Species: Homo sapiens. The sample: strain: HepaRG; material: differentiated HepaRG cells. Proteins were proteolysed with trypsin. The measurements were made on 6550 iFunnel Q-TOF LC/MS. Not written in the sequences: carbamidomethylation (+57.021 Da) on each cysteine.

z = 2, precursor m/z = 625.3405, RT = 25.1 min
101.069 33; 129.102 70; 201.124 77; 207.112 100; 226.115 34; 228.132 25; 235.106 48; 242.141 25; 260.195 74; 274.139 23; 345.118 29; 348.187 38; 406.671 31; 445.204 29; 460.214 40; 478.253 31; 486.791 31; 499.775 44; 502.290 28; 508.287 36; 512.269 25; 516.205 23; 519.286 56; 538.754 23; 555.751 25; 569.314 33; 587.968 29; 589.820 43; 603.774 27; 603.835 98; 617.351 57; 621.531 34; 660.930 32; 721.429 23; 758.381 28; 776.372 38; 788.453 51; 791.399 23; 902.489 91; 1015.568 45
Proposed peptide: AYINK[+43.0058]VEELK
Match confidence: 0.90
Modifications: carbamylation on K5 | Mass error: -4.0 ppm | Explained intensity: 44% | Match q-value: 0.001 | Protein: Acyl-CoA-binding protein (DBI, P07108) | Organism: Homo sapiens | Neutral mass: 1248.666 Da | Order not fixed by the main ion series: V6-E8, L9-K10
Labelled peaks: 260.195 (y2+ +LK), 617.351 (y5+ +VEE), 788.453 (y6+ +K[+43.0058]), 902.489 (y7+ +N), 1015.568 (y8+ +I), 508.287 (y8++), 589.820 (y9++ +Y), 235.106 (b2+ +AY), 348.187 (b3+ +I), 129.102 (y1-H2O+), 499.775 (y8-NH3++), 445.204 (b4-NH3+), 207.112 (a2+)